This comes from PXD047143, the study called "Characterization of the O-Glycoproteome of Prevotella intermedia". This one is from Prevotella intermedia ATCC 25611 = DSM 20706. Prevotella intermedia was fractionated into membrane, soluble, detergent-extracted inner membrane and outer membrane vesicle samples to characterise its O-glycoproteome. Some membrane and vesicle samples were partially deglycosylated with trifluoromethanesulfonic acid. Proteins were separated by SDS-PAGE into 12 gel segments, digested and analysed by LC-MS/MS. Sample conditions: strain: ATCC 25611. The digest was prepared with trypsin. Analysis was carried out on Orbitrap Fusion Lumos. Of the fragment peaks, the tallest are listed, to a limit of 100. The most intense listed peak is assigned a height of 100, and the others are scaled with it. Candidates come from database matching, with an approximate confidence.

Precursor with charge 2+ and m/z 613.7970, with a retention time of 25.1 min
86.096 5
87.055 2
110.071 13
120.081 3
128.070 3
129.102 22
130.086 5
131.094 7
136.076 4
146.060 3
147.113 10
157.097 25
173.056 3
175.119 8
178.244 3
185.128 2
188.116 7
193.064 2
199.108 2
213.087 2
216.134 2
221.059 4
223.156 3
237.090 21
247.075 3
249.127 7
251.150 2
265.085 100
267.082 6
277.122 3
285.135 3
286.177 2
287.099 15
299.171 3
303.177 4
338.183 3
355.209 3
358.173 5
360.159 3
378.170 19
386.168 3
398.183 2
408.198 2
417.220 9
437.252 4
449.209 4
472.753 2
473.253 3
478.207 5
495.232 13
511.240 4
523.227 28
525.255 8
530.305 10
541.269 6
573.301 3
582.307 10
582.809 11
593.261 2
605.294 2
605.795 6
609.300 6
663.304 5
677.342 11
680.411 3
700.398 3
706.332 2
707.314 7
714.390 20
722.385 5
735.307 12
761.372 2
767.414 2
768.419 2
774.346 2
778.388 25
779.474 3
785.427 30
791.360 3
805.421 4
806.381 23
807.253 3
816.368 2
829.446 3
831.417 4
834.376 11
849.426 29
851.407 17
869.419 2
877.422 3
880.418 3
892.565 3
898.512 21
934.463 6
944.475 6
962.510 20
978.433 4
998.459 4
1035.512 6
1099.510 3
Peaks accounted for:
86.096 immonium L/I
87.055 immonium N
175.119 y1
237.090 a2
247.075 b2-H2O
265.085 b2
286.177 internal-IAT
303.177 y2
360.159 b3-H2O
378.170 b3
417.220 y3
449.209 b4
472.753 y8-H2O++
530.305 y4
677.342 y5
714.390 y6-CH4SO
778.388 y6
785.427 y7-CH4SO
831.417 y7-H2O
849.426 y7
898.512 y8-CH4SO
962.510 y8
Proposed peptides:
1. TM[Dioxidation]IATM[Oxidation]LNQR (0.90)
Modifications: dioxidation on M2 and oxidation on M6; Mass error: -0.0 ppm; Bonds covered: 8 of 9; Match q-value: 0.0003; Order not shown by the fragments: T1-M2